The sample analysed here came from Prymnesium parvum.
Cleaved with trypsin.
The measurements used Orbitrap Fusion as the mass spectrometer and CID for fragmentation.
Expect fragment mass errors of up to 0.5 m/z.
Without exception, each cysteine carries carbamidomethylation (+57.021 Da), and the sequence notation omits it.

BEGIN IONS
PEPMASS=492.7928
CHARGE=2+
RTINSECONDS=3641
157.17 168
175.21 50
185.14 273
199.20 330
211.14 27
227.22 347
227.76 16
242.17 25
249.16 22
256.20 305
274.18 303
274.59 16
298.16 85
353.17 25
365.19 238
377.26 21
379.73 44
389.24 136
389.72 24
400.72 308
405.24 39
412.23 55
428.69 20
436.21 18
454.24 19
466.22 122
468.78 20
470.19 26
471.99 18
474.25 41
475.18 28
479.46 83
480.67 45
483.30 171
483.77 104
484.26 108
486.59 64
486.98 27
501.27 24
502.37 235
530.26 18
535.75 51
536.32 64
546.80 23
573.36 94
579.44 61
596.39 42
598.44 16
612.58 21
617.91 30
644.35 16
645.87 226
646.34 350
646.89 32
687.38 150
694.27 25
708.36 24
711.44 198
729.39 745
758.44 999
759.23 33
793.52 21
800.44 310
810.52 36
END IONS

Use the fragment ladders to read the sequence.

The neutral mass of the precursor (m/z 492.7928, 2+) is 983.571 Da.

y ladder as read from the C-terminus, with water plus a proton (19.018) as the base:
y1 175.21: +156.19 = R
y2 274.18: +98.97 = V
y3 389.24: +115.06 = D
y4 502.37: +113.13 = L/I
y5 573.36: +70.99 = A
y6 687.38: +114.02 = N
y7 758.44: +71.06 = A
The whole peptide (MH+) lies 226.14 above the last y ion, matching a gap (could be E + P, or L/I + L/I, in either order)

b series, read from the N-terminus, beginning at a proton (1.007):
b2 227.22: +226.21 = a gap (could be E + P, or L/I + L/I, in either order)
b3 298.16: +70.94 = A
b4 412.23: +114.07 = N
b5 483.30: +71.07 = A
b6 596.39: +113.09 = L/I
b7 711.44: +115.05 = D
b8 810.52: +99.08 = V
The last b ion falls 156.05 short of MH+ minus water, which corresponds to R

Putting the steps together: [226.21]ANALDVR. This is not a full sequence. Any L could be I.

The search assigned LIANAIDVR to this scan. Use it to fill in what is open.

226.21 Da is LI, whose residues add up to 226.168.
Total: 983.576 Da calculated, 983.571 Da from the precursor.

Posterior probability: 99%
Fragment ions:
mz,ion
157.17,y1-H2O
175.21,y1
199.20,a2
227.22,b2
256.20,y2-H2O
274.18,y2
298.16,b3
379.73,y7^2
389.24,y3
412.23,b4
466.22,b5-NH3
483.30,b5
483.77,precursor-H2O^2
502.37,y4
573.36,y5
579.44,b6-NH3
596.39,b6
687.38,y6
711.44,b7
758.44,y7
793.52,b8-NH3
810.52,b8